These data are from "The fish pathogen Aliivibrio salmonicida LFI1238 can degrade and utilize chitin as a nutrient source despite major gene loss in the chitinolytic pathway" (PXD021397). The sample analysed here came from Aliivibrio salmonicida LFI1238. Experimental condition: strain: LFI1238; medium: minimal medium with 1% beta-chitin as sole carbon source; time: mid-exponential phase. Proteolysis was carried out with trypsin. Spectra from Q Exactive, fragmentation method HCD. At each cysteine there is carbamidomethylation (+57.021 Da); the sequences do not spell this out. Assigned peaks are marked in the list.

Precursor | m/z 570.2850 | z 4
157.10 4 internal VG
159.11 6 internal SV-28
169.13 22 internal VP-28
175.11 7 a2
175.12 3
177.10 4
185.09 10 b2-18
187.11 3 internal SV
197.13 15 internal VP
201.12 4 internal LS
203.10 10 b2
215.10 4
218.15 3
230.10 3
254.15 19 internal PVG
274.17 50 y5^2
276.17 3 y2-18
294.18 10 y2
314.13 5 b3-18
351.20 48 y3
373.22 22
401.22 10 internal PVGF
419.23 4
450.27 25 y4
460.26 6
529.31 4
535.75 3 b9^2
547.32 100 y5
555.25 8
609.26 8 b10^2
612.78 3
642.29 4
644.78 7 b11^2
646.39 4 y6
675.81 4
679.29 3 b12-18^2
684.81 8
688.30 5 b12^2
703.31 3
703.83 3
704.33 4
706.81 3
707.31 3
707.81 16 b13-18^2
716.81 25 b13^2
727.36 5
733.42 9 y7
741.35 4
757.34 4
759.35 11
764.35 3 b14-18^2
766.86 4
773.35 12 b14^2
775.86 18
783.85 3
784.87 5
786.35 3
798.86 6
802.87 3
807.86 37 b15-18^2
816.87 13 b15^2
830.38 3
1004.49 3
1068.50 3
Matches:
1) TTESQTHREM(ox)ASGLSVPVGFK - 0.99
Elemental formula: C96H156N28O34S | Calculated mass: 2277.1059 Da | Error: +2.2 ppm | Explained intensity: 75% | Cleavages seen: 12 of 20 | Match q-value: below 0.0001 | Protein: Phospho-2-dehydro-3-deoxyheptonate aldolase (aroF, B6EGC3) | Protein positions: 167-187 | Precursor neutral mass: 2277.111 Da | Order not shown by the fragments: E3-E9, F20-K21